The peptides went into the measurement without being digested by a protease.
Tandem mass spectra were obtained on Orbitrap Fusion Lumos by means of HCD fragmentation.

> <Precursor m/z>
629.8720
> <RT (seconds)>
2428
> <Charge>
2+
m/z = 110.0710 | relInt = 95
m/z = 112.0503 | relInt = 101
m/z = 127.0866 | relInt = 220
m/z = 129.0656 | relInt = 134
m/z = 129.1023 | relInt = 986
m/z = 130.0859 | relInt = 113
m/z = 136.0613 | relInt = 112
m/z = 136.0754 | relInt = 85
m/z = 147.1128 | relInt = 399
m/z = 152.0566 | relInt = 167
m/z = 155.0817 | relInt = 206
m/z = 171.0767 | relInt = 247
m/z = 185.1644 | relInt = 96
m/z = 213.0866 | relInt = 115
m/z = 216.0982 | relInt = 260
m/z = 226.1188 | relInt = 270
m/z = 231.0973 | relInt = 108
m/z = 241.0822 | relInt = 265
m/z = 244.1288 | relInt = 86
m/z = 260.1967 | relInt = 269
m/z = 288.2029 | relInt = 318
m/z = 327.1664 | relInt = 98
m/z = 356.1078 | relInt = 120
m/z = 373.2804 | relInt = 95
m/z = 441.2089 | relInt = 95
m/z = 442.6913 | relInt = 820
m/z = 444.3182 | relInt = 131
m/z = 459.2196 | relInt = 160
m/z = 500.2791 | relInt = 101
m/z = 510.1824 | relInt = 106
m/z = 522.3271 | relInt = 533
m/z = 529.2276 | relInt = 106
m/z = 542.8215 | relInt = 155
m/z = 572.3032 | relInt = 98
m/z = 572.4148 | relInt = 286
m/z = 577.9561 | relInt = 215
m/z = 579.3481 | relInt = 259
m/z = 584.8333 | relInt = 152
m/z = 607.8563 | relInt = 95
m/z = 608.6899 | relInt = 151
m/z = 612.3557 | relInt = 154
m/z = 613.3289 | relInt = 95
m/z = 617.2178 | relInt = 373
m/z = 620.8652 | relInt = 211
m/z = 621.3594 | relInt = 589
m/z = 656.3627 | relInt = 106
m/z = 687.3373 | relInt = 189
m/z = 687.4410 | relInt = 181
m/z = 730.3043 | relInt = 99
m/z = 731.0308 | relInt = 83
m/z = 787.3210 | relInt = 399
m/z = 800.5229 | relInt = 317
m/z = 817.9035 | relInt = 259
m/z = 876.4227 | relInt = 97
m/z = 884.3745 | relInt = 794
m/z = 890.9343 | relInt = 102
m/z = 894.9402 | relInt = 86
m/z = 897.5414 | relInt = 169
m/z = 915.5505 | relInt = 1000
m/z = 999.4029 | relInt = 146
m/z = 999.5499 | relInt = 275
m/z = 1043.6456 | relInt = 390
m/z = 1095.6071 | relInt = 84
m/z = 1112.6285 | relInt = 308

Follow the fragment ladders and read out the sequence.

The precursor ion at m/z 629.8720 carries charge 2+, so its neutral mass is 1257.729 Da.

Reading from the C-terminal end, the y series starts at water plus a proton (19.018):
y1 147.1128: +128.0950 = K
y2 260.1967: +113.0839 = L/I
y3 373.2804: +113.0837 = L/I
y4 444.3182: +71.0378 = A
y5 572.4148: +128.0966 = K
y6 687.4410: +115.0262 = D
y7 800.5229: +113.0819 = L/I
y8 915.5505: +115.0276 = D
y9 1043.6456: +128.0951 = K
Remainder from the last y ion to MH+: 215.09 = a mass that would fit N + T, or Q + S

b ladder, read from the N-terminal end, beginning with a proton (1.007):
b2 216.0982: +215.0909 = a mass that would fit N + T, or Q + S
b4 459.2196: +243.1214 = a mass that would fit D + K, or R + S
b5 572.3032: +113.0836 = L/I
b6 687.3373: +115.0341 = D
b? 999.5499: +312.2126 = possibly R + R
b? 1112.6285: +113.0786 = L/I
From the final b ion to the whole peptide (MH+ minus water): 128.10 = K

So far the sequence reads (215.0909 Da)KDLDKALLK, with masses in place of the unread parts. Leu and Ile weigh the same, so both are written L.

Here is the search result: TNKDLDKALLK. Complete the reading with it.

215.0909: TN, 215.091 by calculation
The whole peptide comes to 1257.729 Da, against 1257.729 measured.

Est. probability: 0.99
Fragment assignments: y1-H2O at 129.1023 | y1-NH3 at 130.0859 | y1 at 147.1128 | b2 at 216.0982 | int(KD) at 244.1288 | y2 at 260.1967 | b3-NH3 at 327.1664 | y3 at 373.2804 | b4-H2O at 441.2089 | y4 at 444.3182 | b4 at 459.2196 | b9++ at 500.2791 | y9++ at 522.3271 | b5 at 572.3032 | y5 at 572.4148 | y10++ at 579.3481 | parent-H2O++ at 620.8652 | parent-NH3++ at 621.3594 | b6 at 687.3373 | y6 at 687.4410 | y7 at 800.5229 | y8-H2O at 897.5414 | y8 at 915.5505 | b9 at 999.5499 | y9 at 1043.6456 | b10-NH3 at 1095.6071 | b10 at 1112.6285